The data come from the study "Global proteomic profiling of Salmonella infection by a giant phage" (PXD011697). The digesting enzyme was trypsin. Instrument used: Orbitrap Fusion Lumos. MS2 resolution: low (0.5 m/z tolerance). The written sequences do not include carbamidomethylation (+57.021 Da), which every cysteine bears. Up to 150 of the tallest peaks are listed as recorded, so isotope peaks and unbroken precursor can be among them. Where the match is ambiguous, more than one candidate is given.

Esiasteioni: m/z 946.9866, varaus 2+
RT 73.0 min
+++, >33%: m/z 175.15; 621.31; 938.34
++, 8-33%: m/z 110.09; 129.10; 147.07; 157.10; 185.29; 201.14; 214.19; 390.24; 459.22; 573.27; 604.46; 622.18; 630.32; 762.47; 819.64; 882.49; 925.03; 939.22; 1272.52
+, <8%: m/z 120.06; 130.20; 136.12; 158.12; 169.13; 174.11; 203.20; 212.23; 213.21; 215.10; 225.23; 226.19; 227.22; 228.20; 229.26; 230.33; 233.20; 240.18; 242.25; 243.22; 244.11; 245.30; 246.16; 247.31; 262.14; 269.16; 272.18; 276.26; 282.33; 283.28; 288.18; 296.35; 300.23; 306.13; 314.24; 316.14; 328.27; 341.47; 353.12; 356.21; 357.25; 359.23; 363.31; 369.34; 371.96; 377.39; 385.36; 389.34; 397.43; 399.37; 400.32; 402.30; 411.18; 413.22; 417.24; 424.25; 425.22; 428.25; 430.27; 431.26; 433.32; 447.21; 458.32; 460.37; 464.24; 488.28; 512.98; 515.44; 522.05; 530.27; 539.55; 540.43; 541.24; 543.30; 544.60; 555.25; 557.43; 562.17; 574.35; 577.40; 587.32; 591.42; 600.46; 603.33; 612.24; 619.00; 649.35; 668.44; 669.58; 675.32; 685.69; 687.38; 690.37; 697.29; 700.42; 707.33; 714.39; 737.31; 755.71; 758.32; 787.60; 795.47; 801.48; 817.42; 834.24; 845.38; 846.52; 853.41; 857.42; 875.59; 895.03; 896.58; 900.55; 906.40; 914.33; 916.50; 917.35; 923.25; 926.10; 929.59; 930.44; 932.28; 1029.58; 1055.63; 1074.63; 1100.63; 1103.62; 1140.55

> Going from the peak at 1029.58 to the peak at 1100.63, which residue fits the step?
The interval measures 71.05 and matches alanine (A), residue mass 71.04.

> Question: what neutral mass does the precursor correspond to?
First m/z − 1.00728, then × 2: 1891.959 Da.

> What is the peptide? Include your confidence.
RGNFSLSGPLAGDTLTMR - 0.99

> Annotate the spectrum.
938.34 is p-H2O++, 621.31 is y5, 175.15 is y1, 1272.52 is b13, 390.24 is y3-NH3, 157.10 is y1-H2O, 762.47 is b7, 214.19 is b2, 622.18 is y5 13C, 819.64 is b8, 129.10 is a1, 459.22 is b9++, 1029.58 is b10, 328.27 is b3, 916.50 is b9, 1100.63 is b11, 306.13 is y2, 801.48 is b8-H2O, 300.23 is a3, 603.33 is y5-H2O, 458.32 is b4-NH3, 1074.63 is y10, 675.32 is b6, 288.18 is y2-H2O, 120.06 is imm. F

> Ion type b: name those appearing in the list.
b2, b3, b6, b7, b8, b9, b10, b11 and b13.

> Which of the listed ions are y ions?
y1, y2, y5 and y10.

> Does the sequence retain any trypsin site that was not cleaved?
After R1; 1 in total.

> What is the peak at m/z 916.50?
The ion b9 gives the peak at m/z 916.50; it corresponds to the first 9 residues (RGNFSLSGP), charge 1+.